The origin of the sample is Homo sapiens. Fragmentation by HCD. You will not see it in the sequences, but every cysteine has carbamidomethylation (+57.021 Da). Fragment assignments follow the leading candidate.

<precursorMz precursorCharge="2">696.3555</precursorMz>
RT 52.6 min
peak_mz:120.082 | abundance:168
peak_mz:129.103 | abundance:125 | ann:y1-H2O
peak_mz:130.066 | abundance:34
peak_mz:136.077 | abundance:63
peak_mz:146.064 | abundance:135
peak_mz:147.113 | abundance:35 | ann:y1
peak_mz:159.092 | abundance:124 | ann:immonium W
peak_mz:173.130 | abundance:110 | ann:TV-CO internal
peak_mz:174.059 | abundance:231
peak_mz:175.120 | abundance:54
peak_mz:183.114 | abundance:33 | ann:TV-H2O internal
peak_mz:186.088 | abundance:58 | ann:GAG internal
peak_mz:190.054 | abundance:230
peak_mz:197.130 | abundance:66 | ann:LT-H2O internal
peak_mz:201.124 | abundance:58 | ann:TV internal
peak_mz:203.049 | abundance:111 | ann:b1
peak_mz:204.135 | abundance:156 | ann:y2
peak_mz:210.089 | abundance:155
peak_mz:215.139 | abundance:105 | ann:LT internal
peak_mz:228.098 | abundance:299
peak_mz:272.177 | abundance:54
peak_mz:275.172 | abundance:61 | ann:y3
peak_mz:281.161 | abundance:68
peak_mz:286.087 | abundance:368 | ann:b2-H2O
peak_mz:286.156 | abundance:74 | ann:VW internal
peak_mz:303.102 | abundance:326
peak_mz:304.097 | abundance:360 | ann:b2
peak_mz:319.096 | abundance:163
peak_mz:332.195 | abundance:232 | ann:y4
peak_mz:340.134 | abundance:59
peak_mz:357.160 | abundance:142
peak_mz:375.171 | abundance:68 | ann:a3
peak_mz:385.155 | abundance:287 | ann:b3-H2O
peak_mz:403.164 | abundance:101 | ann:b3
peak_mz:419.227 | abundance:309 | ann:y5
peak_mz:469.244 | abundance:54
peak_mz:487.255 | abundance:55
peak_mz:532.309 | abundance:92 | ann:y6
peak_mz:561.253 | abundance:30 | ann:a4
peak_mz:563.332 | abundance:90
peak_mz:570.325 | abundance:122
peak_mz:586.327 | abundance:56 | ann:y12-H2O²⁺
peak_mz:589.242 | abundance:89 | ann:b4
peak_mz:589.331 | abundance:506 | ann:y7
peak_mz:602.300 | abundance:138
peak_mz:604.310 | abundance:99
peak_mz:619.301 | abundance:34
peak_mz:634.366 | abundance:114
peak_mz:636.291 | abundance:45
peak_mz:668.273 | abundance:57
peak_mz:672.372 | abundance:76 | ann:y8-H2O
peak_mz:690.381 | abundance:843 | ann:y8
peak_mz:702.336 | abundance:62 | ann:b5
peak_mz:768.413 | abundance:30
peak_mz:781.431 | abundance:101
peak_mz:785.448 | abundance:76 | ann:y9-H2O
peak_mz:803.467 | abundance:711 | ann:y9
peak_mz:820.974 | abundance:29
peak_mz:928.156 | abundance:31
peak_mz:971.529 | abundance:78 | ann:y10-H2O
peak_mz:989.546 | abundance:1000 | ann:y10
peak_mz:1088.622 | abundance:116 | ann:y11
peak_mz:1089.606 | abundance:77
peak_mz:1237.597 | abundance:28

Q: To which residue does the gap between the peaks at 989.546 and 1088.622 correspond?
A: The two peaks differ by 99.076; this matches valine (V), residue mass 99.068.

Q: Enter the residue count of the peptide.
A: Residues: 13.

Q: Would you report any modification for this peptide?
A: Yes, it is modified: acetylation on the N-terminus.

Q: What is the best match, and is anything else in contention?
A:
* (ac)-CTVWLTGLSGAGK	very high

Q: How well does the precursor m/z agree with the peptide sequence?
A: The m/z calculates to 696.3530, so the error is +3.6 ppm.

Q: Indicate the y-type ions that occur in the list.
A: y1, y2, y3, y4, y5, y6, y7, y8, y9, y10 and y11.

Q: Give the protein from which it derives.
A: Bifunctional 3'-phosphoadenosine 5'-phosphosulfate synthase 1 (PAPSS1, O43252), residues 53 to 65 (other genes whose proteins hold it: 1).

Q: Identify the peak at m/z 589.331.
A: Peak at m/z 589.331, assigned y7: the last 7 residues (GLSGAGK), charge 1+.